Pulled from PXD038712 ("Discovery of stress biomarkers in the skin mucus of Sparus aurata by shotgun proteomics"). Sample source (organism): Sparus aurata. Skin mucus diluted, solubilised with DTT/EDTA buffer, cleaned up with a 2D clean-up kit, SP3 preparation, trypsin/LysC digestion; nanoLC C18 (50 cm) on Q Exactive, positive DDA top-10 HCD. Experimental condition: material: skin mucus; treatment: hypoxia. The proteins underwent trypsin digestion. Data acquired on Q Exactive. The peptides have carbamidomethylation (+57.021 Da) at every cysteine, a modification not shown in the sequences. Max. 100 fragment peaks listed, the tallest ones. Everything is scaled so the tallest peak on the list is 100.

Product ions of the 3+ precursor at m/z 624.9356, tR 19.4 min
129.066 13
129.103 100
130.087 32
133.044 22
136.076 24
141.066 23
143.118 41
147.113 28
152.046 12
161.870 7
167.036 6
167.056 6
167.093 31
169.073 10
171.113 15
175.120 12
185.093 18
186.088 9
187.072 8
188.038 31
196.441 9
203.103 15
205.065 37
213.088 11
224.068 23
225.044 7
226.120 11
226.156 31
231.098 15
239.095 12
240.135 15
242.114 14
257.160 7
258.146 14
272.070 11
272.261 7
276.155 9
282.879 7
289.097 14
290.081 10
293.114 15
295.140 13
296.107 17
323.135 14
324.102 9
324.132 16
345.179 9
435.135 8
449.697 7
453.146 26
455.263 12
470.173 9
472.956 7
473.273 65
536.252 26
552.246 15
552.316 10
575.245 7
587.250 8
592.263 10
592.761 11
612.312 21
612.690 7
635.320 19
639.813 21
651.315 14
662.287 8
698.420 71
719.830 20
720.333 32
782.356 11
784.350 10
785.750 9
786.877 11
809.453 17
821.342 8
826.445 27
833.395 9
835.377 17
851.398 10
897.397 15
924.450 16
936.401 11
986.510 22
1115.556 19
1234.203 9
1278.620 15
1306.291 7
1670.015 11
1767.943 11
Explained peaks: 147.113: y1, 473.273: y4, 698.420: y6, 986.510: y8, 1115.556: y9, 1278.620: y10, 639.813: y10^2, 719.830: y11^2, 784.350: y12^2, 205.065: b2, 129.103: y1-18, 130.087: y1-17, 257.160: y2-18, 258.146: y2-17, 455.263: y4-18, 809.453: y7-17, 141.066: b2-64, 242.114: b3-64, 435.135: internal-ECY-18, 453.146: internal-ECY, 552.316: internal-PKPTQ, 133.044: imm C(cam), 136.076: imm Y, 720.333: y11^2 13C
Suggested sequence: GM(ox)TECYECQPKPTQK (99%)
Modifications: oxidation on M2; Molecular formula: C76H121N21O28S3; Calculated monoisotopic mass: 1871.7852 Da; Precursor error: -0.1 ppm; Protein: SUMO-activating enzyme subunit 2 (UBA2, A0A671UV40); Taxon: Sparus aurata; Neutral mass: 1871.785 Da